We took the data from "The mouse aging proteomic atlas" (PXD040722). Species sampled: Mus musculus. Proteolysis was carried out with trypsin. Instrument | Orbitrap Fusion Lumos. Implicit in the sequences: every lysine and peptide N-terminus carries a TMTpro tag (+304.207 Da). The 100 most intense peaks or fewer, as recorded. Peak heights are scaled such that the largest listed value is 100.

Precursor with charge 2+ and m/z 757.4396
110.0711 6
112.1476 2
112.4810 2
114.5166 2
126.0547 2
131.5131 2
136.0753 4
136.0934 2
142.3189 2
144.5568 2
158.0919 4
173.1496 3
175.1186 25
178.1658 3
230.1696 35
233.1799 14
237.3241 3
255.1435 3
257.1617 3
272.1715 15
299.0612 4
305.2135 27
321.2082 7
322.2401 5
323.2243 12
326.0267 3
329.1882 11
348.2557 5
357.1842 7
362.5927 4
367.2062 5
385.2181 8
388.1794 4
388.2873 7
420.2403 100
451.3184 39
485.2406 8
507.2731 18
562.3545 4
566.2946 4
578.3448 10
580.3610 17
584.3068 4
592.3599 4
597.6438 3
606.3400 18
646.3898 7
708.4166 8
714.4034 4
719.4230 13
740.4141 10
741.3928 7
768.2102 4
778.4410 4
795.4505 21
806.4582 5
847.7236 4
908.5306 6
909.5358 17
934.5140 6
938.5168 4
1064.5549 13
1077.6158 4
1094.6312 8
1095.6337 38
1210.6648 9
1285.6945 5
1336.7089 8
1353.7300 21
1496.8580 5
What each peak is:
* 451.3184 = y1
* 580.3610 = y2
* 708.4166 = y3
* 795.4505 = y4
* 908.5306 = y5
* 1094.6312 = y7
* 420.2403 = b1
* 507.2731 = b2
* 606.3400 = b3
* 719.4230 = b4
* 806.4582 = b5
* 934.5140 = b6
* 562.3545 = y2-H2O
* 1077.6158 = y7-NH3
* 578.3448 = a3
* 305.2135 = intact tag
Possible peptides:
#1 N[+0.9840]SVISQEK [99%]
Mods: deamidation on N1; Chemical formula: C53[13C]14H114N12[15N]4O22; Theoretical neutral mass: 1512.8645 Da; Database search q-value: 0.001; Protein: Ectonucleoside triphosphate diphosphohydrolase 1 (Entpd1, P55772); Measured neutral mass: 1512.865 Da; Residues whose order the peaks leave open: none